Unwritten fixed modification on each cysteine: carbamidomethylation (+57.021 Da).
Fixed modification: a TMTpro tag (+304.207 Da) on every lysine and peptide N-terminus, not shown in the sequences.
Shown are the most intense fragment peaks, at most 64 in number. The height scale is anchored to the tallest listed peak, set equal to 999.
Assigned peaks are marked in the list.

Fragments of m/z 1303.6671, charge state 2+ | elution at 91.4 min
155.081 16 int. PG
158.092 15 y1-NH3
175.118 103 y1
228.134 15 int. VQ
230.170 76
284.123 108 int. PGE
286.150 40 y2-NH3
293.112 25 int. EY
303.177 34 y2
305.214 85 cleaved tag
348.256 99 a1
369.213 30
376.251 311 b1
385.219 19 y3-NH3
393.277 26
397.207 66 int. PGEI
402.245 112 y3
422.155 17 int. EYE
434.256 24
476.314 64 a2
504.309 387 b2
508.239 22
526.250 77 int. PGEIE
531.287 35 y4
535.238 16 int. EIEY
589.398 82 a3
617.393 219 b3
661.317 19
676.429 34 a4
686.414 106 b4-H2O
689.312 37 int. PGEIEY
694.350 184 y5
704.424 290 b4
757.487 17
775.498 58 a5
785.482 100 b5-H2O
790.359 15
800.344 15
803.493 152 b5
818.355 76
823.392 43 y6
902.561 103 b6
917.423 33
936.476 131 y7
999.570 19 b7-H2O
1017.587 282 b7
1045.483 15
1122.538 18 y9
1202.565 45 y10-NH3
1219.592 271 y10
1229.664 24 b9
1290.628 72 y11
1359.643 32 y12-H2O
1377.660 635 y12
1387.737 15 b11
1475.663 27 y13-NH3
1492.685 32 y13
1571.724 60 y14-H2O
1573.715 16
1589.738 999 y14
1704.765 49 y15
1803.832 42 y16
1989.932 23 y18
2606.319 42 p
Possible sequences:
  AQLSVVDPDSAPGEIEYEVQR (99%)
Calculated mass: 2605.3196 Da
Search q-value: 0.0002
Protein match: Chondroitin sulfate proteoglycan 4 (Cspg4, Q8VHY0)
Residues: 1859-1879
Taxon: Mus musculus

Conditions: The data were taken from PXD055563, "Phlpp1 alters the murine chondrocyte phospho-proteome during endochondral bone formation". The sample comes from Mus musculus. The sample: material: chondrocytes; extract: total protein (unenriched); fraction: 03. Digestion enzyme: trypsin. Mass spectrometer: Orbitrap Fusion Lumos.